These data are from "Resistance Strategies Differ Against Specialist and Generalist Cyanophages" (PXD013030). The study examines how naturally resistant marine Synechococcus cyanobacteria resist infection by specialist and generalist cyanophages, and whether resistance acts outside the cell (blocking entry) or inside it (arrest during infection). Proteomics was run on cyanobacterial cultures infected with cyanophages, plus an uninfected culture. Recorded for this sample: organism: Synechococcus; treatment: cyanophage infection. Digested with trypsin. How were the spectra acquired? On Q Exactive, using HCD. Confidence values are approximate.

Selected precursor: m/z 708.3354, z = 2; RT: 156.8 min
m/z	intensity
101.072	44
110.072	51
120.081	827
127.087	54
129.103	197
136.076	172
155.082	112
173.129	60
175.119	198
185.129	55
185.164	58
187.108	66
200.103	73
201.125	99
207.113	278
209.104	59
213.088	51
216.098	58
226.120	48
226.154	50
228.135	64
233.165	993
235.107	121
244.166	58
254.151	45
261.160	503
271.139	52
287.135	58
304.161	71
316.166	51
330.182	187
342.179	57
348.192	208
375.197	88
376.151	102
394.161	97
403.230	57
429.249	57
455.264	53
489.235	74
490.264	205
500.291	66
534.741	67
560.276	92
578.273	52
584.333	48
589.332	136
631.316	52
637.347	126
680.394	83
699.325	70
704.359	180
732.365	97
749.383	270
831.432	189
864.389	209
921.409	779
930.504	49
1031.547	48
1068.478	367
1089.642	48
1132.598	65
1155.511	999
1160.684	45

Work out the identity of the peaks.
175.119: y1 | 304.161: y2 | 403.230: y3 | 490.264: y4 | 589.332: y5 | 704.359: y6 | 864.389: y7 | 921.409: y8 | 1068.478: y9 | 534.741: y9++ | 1155.511: y10 | 261.160: b2 | 348.192: b3 | 287.135: y2-NH3 | 330.182: b3-H2O | 233.165: a2 | 699.325: precursor-H2O++ | 173.129: internal-LS-CO | 187.108: internal-VS | 201.125: internal-LS | 207.113: internal-SF-CO | 235.107: internal-SF | 120.081: immonium F

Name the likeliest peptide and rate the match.
  FLSFGC(cam)DVSVER, 0.99